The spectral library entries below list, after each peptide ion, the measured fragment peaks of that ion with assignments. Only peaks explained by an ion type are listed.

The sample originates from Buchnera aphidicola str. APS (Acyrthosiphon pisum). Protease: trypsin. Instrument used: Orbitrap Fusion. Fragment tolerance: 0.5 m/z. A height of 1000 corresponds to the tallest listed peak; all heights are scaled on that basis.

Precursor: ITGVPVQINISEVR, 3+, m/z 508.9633
> 175.2 692 [y1]
> 187.2 530 [a2]
> 215.1 548 [b2]
> 274.2 444 [y2]
> 343.3 400 [a4]
> 371.3 562 [b4]
> 490.3 938 [y4]
> 603.4 452 [y5]
> 717.5 1000 [y6]
> 830.6 526 [y7]
Probability correct: 0.99